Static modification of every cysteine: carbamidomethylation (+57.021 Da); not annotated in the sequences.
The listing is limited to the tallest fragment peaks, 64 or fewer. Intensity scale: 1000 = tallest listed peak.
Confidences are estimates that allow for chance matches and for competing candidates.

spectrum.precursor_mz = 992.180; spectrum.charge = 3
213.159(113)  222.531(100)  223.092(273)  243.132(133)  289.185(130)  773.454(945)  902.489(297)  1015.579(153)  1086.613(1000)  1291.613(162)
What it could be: {"VLLEYGDDSVAELGEAQVALEGISNIAAK": "probable, 90%"}
Modifications: none
Calculated mass: 2973.5183 Da
Share of listed intensity explained: 89%
Bond coverage: 7 of 28
Source protein: Putative thymidylate synthase ThyX (thyX, A0A060HC10)
Position in protein: 79-107
Observed mass: 2973.518 Da
Order taken from the database: V1-L2, L3-E12, L13-V18, G22-I26, A27-K29
Fragment assignments: 213.159 b2, 243.132 internal-LE, 289.185 y3, 773.454 y8, 902.489 y9, 1015.579 y10, 1086.613 y11, 1291.613 b12

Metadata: The biological material was derived from Nitrososphaera viennensis EN76. Sample conditions: strain: EN76; material: cells; treatment: copper limitation (TETA chelator); time: 13 days; extract: TRIzol protein extract. The proteins underwent trypsin digestion. Note that the instrument was Q Exactive Plus. Fragment m/z values are singly charged equivalents where a charge could be assigned, and as recorded otherwise.